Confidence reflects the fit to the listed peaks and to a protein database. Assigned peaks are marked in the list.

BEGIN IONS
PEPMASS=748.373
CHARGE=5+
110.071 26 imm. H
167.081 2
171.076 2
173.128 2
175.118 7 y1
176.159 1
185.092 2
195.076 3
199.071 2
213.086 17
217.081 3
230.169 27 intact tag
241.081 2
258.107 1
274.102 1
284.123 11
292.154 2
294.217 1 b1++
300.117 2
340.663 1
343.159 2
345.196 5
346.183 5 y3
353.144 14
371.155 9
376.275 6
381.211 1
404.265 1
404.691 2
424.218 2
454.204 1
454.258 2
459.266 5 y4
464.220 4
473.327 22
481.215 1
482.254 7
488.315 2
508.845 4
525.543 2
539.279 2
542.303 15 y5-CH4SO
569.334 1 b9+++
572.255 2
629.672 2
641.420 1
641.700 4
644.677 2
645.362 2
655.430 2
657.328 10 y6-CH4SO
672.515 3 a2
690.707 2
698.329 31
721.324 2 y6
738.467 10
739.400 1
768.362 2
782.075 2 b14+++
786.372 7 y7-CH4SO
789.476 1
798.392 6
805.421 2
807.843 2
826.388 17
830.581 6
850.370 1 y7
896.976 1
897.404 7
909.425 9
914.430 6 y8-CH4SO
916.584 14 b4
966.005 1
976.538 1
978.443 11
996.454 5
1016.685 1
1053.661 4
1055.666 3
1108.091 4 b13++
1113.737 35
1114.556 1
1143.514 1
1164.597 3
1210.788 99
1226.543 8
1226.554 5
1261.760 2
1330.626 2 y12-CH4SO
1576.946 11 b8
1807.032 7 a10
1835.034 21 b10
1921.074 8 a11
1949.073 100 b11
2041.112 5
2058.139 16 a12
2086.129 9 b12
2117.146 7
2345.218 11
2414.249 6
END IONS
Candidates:
* (+229.16)-K(+229.16)LTDTSK(+229.16)DEENHEESESLQEDM(+15.99)LGNR 99%
Modified residues: a TMT 6/10/11-plex tag on the N-terminus, a TMT 6/10/11-plex tag on K1, a TMT 6/10/11-plex tag on K7 and oxidation on M22 | Chemical formula: C145[13C]12H256N39[15N]3O60S | Protein match: Cell division cycle and apoptosis regulator protein 1 (CCAR1, Q8IX12) | Measured neutral mass: 3736.829 Da

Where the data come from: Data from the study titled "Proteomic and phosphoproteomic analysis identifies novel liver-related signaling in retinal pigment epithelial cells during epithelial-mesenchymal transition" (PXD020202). The biological source of the sample is Homo sapiens. The sample: strain: hiPSC-derived retinal pigment epithelium (from IMR-90 fibroblast iPSCs); material: cells. The sample was digested using trypsin. Acquisition was done on Q Exactive. Multiply charged fragments may be listed at their singly charged m/z, since the data were charge-deconvoluted.